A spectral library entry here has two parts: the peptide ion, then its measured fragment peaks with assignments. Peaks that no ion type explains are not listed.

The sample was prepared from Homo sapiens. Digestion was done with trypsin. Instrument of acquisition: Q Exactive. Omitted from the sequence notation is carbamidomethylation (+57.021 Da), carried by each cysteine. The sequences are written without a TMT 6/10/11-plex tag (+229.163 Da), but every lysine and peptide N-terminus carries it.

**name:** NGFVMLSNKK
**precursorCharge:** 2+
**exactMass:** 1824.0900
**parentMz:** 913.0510
# ProductMz | relative abundance | label
230.170 | 100 | tag ion
316.217 | 10 | a1
344.213 | 24 | b1
376.276 | 19 | y1
401.235 | 20 | b2
520.309 | 22 | a3
548.303 | 49 | b3
589.874 | 6 | y6^2
647.371 | 31 | b4
733.530 | 10 | y2
741.453 | 3 | y9^2
778.407 | 29 | b5
847.578 | 12 | y3
863.498 | 2 | a6
891.488 | 11 | b6
904.051 | 6 | prec-H2O^2
934.608 | 24 | y4
978.528 | 7 | b7
1047.690 | 15 | y5
1092.570 | 4 | b8
1178.736 | 24 | y6
1277.806 | 12 | y7
1424.881 | 6 | y8
1449.840 | 4 | b9
1481.893 | 9 | y9
$$$$
Confidence: high

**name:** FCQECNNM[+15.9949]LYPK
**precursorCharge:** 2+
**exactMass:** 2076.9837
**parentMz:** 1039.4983
# ProductMz | relative abundance | label
230.170 | 93 | tag ion
275.081 | 3 | int(CN)
289.095 | 5 | int(CQ)
349.244 | 16 | a1
376.276 | 31 | y1
377.239 | 24 | b1
418.141 | 5 | int(CQE)
473.329 | 100 | y2
509.275 | 13 | a2
537.270 | 29 | b2
554.294 | 7 | y7-NH3^2
636.393 | 9 | y3
637.332 | 15 | a3
665.329 | 23 | b3
749.475 | 4 | y4
766.373 | 12 | a4
794.372 | 29 | b4
926.409 | 12 | a5
937.375 | 3 | b5-NH3
954.399 | 16 | b5
1068.444 | 22 | b6
1154.497 | 11 | a7
1165.457 | 8 | b7-NH3
1182.488 | 35 | b7
1265.527 | 17 | b8-CH4SO
1378.617 | 6 | b9-CH4SO
$$$$
Confidence: high

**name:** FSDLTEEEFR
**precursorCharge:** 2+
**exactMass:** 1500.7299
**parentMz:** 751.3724
# ProductMz | relative abundance | label
120.080 | 37 | imm F
230.170 | 100 | tag ion
322.187 | 44 | y2
451.230 | 34 | y3
579.295 | 71 | b3
692.383 | 49 | b4
793.432 | 41 | b5
922.470 | 39 | b6
923.447 | 70 | y7
1051.521 | 64 | b7
$$$$
Confidence: high

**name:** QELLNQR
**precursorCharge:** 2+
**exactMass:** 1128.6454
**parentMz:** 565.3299
# ProductMz | relative abundance | label
101.071 | 7 | imm Q
112.087 | 8 | imm R-NH3
158.092 | 18 | y1-NH3
175.118 | 45 | y1
230.170 | 100 | tag ion
243.110 | 4 | int(NQ)
286.151 | 14 | y2-NH3
303.177 | 6 | y2
330.235 | 14 | a1
358.229 | 27 | b1
400.195 | 10 | y3-NH3
459.278 | 16 | a2
487.273 | 70 | b2
530.306 | 5 | y4
572.362 | 11 | a3
600.357 | 49 | b3
626.367 | 4 | y5-NH3
643.389 | 10 | y5
685.449 | 4 | a4
713.443 | 15 | b4
772.436 | 5 | y6
827.487 | 9 | b5
$$$$
Confidence: high

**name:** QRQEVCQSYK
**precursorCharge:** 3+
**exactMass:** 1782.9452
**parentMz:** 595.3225
# ProductMz | relative abundance | label
101.071 | 12 | imm Q
102.055 | 11 | imm E
133.043 | 16 | imm C(cam)
136.076 | 19 | imm Y
230.170 | 100 | tag ion
257.668 | 9 | b2^2
313.184 | 10 | b3-NH3^2
358.230 | 16 | b1
376.275 | 59 | y1
386.218 | 26 | b4^2
497.304 | 28 | b2-NH3
514.331 | 15 | b2
539.338 | 29 | y2
579.796 | 11 | b7^2
625.362 | 30 | b3-NH3
737.401 | 14 | y4-NH3
754.408 | 46 | b4-NH3
771.432 | 23 | b4
853.476 | 20 | b5-NH3
914.464 | 8 | y5
1002.533 | 12 | a6
1013.519 | 13 | y6
1030.531 | 16 | b6
$$$$
Confidence: high